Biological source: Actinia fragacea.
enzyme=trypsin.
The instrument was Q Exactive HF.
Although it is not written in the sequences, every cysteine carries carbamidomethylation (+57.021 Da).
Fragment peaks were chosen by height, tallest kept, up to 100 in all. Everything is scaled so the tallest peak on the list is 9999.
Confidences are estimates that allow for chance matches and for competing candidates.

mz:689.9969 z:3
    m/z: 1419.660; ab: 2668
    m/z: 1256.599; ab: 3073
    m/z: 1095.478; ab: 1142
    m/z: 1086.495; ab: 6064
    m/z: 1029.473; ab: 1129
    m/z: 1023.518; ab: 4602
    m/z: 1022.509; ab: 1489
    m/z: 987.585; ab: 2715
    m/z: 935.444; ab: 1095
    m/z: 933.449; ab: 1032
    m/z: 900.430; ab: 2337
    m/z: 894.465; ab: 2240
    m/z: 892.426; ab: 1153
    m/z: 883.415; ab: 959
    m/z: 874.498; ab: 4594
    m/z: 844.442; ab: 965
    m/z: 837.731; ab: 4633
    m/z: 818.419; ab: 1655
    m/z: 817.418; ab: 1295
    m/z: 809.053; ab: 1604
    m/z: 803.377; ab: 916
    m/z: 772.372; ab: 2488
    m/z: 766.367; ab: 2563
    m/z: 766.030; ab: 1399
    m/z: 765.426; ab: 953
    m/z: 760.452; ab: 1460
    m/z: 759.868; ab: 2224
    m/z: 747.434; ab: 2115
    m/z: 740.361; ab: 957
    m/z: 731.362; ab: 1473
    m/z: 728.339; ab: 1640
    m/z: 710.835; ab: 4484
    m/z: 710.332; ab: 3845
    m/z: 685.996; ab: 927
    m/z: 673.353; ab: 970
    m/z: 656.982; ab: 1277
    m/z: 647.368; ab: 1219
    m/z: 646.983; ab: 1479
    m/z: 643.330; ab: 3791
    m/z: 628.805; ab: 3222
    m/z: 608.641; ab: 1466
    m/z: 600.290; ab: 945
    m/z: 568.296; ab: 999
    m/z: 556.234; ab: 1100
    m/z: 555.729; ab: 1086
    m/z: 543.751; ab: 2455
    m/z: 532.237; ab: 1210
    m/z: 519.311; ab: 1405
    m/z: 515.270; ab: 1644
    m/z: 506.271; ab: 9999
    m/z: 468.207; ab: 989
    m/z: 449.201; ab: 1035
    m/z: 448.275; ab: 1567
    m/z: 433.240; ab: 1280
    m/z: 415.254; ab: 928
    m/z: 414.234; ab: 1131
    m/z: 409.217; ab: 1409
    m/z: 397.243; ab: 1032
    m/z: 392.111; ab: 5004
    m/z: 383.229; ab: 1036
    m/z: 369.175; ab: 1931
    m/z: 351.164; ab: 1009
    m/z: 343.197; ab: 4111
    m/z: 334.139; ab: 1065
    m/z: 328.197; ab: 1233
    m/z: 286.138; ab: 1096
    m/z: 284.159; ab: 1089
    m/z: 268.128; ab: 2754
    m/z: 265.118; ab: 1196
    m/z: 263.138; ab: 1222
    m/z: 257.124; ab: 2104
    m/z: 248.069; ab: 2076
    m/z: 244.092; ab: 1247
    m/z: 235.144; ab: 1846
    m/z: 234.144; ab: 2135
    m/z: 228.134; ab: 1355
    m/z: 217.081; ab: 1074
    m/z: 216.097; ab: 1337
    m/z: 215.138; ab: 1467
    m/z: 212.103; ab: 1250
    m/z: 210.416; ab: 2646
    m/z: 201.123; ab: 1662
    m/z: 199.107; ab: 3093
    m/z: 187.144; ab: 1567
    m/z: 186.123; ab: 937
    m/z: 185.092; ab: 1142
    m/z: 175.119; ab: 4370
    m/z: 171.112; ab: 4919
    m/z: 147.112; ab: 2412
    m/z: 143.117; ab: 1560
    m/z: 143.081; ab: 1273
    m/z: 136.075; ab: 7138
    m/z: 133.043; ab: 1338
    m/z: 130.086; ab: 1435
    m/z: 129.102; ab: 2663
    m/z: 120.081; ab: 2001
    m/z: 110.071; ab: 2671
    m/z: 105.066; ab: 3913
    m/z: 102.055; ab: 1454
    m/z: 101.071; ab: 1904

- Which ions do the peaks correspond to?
    506.271 y(4)
  136.075 imm(Y)
  1086.495 y(9)
  171.112 a(2)
  710.835 y(12)²⁺ 13C
  175.119 y(1)
  710.332 y(12)²⁺
  643.330 y(5)
  628.805 y(11)²⁺
  199.107 b(2)
  1256.599 y(11)
  268.128 b(3)-H2O
  110.071 imm(H)
  1419.660 y(12)
  772.372 y(6)
  543.751 y(9)²⁺
  900.430 y(7)
  759.868 y(13)²⁺
  120.081 imm(F)
  369.175 b(4)-H2O
  101.071 imm(Q)
  102.055 imm(E)
  409.217 y(3)
  228.134 internal-GIG
  532.237 b(5)-H2O
  1029.473 y(8)
  286.138 b(3)
  935.444 y(16)²⁺
  449.201 internal-PSTY
  600.290 y(10)²⁺

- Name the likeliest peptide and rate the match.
  TPSTYVYGIGEQEHPSFR (99%)